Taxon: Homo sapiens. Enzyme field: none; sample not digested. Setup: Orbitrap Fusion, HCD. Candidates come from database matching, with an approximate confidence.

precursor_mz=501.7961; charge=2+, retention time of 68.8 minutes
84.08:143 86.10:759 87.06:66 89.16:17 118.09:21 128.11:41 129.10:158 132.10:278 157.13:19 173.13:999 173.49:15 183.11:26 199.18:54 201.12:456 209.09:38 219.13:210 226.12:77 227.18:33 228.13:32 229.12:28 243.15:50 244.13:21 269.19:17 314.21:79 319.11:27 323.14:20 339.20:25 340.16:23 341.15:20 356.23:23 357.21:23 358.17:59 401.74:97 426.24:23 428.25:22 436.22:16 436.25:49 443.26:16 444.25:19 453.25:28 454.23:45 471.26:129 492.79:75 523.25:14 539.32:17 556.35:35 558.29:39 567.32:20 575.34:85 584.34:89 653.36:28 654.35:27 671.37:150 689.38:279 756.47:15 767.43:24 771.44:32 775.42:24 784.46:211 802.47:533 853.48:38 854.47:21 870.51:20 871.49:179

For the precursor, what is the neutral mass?
The expression (m/z − 1.00728) × 2 evaluates to 1001.578 Da.

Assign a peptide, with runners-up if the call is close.
SLLNKDLSL
Certainty: 0.99
Lower-ranked matches: none close

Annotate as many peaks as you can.
84.08 K-NH3 immonium
86.10 L/I immonium
87.06 N immonium
132.10 y1
173.13 a2
183.11 b2-H2O
199.18 int. LL-CO
201.12 b2
219.13 y2
227.18 int. LL
228.13 int. LN
229.12 int. DL
243.15 int. NK
244.13 int. KD
314.21 b3
356.23 int. LNK
357.21 int. KDL
358.17 int. NKD
401.74 y7++
428.25 b4
436.25 b8++
444.25 int. KDLS
471.26 int. LNKD
492.79 precursor-H2O++
539.32 b5-NH3
556.35 b5
575.34 y5
653.36 b6-H2O
654.35 b6-NH3
671.37 b6
689.38 y6
756.47 a7
767.43 b7-NH3
784.46 b7
802.47 y7
853.48 b8-H2O
854.47 b8-NH3
871.49 b8

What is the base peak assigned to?
m/z 173.13 = a2; the first 2 residues (SL), charge 1+, minus CO.

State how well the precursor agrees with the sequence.
Theory gives m/z 501.7951; the error is then +1.9 ppm.

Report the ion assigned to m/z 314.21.
The peak at m/z 314.21 is assigned to b3, which represents the first 3 residues (SLL), charge 1+.

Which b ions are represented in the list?
b2, b3, b4, b5, b6, b7 and b8.